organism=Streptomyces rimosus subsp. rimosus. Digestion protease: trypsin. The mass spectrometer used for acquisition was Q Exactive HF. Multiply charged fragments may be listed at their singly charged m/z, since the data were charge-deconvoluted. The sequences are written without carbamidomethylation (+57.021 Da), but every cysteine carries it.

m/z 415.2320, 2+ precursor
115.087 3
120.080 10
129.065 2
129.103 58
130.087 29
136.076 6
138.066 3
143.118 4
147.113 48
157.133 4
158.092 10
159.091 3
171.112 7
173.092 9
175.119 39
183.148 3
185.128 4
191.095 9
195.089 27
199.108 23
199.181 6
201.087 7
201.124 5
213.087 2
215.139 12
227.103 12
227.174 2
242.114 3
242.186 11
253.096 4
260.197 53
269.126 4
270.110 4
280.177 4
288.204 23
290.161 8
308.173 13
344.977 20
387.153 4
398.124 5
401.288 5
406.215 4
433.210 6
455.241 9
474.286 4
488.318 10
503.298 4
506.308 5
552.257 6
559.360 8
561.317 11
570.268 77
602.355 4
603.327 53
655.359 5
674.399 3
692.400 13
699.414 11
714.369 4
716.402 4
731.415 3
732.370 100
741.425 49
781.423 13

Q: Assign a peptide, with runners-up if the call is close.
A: HGLFDLK
Chance of being right: 99%

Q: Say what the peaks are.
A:
- y1, 147.113
- y2, 260.197
- y6, 692.400
- b2, 195.089
- b3, 308.173
- b4, 455.241
- b5, 570.268
- y1-H2O, 129.103
- y1-NH3, 130.087
- y2-H2O, 242.186
- b3-H2O, 290.161
- b5-H2O, 552.257
- a3, 280.177
- internal GLFD, 433.210
- Imm-F, 120.080